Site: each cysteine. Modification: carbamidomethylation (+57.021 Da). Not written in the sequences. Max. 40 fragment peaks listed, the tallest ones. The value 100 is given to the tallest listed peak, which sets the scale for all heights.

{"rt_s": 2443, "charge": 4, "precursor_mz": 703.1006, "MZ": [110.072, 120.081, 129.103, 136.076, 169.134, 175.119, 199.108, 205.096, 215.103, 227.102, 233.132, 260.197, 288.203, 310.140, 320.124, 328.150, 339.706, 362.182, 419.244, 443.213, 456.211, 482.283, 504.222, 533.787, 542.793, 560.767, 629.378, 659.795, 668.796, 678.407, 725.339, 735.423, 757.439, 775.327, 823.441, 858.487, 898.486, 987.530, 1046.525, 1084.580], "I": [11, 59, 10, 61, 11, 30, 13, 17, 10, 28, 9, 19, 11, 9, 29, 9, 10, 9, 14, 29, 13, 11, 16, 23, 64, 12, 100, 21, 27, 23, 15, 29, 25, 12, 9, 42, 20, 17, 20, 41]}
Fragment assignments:
y1 +R: 175.119
y4 +AVH: 482.283
y6 +PV: 678.407
y6²⁺: 339.706
y7 +G: 735.423
y8 +Y: 898.486
b9²⁺: 504.222
b10²⁺ +I: 560.767
b12²⁺ +SE: 668.796
b13²⁺ +I: 725.339
b12-H2O²⁺: 659.795
a2: 233.132
H immonium: 110.072
Y immonium: 136.076
Suggested sequence: M(ox)IAGHHSQEISEILGYEYGPVAVHR, 90%
Modifications: oxidation on M1
Calculated mass: 2808.3653 Da
Error: +2.8 ppm
Explained intensity: 31%
Bond coverage: 9 of 24
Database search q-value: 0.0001
Residues the ladder does not order: M1-E9, S11-E12, L14-E17, P20-V21, A22-H24

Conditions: Digestion enzyme: trypsin. Instrument: Q Exactive, HCD.